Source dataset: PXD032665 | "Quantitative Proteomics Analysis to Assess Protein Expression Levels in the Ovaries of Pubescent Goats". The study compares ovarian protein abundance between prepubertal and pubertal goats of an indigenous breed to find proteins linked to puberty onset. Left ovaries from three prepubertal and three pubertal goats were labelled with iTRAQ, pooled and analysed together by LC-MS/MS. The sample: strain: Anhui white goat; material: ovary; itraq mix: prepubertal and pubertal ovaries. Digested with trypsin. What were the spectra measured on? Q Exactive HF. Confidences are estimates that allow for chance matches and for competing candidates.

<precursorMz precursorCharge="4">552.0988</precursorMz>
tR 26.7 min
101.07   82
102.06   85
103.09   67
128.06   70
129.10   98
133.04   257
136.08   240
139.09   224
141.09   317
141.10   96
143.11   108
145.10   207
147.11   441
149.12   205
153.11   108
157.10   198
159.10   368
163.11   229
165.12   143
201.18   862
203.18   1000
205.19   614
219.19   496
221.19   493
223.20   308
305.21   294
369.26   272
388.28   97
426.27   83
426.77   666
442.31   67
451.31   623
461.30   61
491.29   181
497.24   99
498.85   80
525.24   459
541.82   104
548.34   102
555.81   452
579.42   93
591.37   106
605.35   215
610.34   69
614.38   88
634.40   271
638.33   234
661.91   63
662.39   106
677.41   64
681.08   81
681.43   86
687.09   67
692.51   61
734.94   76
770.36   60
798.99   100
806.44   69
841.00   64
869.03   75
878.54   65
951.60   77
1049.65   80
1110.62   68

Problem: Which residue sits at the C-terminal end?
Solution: The residue is lysine (K).

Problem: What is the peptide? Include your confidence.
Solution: [iTRAQ8plex]-K[iTRAQ8plex]DEEVLK[iTRAQ8plex]K[iTRAQ8plex], near certain

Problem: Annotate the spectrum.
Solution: b2²⁺ at 426.77; y1 at 451.31; b4²⁺ at 555.81; tag ion at 305.21; b1²⁺ at 369.26; b5²⁺ at 605.35; b3²⁺ at 491.29; immonium E at 102.06; y3²⁺ at 498.85; y7²⁺ at 734.94; b7-H2O²⁺ at 869.03; b4 at 1110.62; y2²⁺ at 442.31

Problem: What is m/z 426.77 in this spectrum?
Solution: What appears at m/z 426.77 is b2²⁺, namely the first 2 residues (KD), charge 2+.

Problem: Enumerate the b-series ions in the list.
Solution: b1, b2, b3, b4 and b5.